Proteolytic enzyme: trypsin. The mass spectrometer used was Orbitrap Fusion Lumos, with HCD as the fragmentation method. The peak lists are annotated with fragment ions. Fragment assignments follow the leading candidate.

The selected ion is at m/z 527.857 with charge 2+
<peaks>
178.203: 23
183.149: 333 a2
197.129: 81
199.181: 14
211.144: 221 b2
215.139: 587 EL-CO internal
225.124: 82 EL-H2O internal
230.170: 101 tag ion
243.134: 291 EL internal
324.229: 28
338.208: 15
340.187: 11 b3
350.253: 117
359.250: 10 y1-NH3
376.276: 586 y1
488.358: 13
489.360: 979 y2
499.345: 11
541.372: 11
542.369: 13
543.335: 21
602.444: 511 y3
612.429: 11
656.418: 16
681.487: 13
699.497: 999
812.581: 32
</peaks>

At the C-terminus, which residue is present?
Lysine, K.

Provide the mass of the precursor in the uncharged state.
By the relation M = (m/z − 1.00728) × 2, M is 1053.699 Da.

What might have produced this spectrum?
LPELLLK[TMT6plex] (95%)

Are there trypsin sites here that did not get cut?
Count: 0.

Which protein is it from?
Acetyl-CoA carboxylase 1 (Acaca, Q5SWU9), residues 217 to 223.

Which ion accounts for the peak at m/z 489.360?
That's y2 at m/z 489.360, in other words the last 2 residues (LK), charge 1+.